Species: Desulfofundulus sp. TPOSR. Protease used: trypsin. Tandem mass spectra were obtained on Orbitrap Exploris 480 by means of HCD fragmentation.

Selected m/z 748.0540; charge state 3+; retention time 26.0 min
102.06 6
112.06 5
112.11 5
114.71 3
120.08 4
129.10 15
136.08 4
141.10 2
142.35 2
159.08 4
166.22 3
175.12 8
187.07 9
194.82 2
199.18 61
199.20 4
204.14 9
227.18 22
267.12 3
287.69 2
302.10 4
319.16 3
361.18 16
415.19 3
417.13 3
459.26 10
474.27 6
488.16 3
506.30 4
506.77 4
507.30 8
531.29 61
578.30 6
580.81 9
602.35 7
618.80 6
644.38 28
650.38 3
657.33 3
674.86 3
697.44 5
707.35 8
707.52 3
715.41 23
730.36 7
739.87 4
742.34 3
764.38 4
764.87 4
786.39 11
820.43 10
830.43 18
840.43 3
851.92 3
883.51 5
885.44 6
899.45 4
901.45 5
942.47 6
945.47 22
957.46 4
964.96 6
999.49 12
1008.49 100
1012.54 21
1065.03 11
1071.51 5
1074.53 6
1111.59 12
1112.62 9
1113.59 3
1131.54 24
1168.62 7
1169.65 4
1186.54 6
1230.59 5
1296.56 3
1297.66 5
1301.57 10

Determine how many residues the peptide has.
The peptide is 21 residues long.

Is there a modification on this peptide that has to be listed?
Nope.

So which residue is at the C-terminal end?
Arginine, written R.

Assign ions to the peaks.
{"102.06": "imm(E)", "159.08": "internal-GE-CO", "175.12": "y(1)+", "187.07": "internal-GE", "199.18": "a(2)+", "227.18": "b(2)+", "302.10": "internal-GED", "361.18": "y(3)+", "415.19": "internal-GEEV", "417.13": "internal-GEDD", "474.27": "y(4)+", "506.77": "b(9)++", "531.29": "y(5)+", "644.38": "y(6)+", "697.44": "b(6)+", "715.41": "y(7)+", "764.38": "b(14)++", "830.43": "y(8)+", "883.51": "b(8)+", "945.47": "y(9)+", "964.96": "y(18)++", "999.49": "y(19)-H2O++", "1008.49": "y(19)++", "1012.54": "b(9)+", "1065.03": "y(20)++", "1111.59": "b(10)+", "1131.54": "y(11)+", "1168.62": "b(11)+", "1230.59": "y(12)+", "1297.66": "b(12)+"}

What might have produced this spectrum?
LISQVRGEEVGEDDALGIGER
Confidence in the match: 0.99
Other possibilities: -

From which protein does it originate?
DUF7744 domain-containing protein (SAMN02745219_00714, A0A1M6CPV5, Desulfofundulus thermosubterraneus), residues 261 to 281.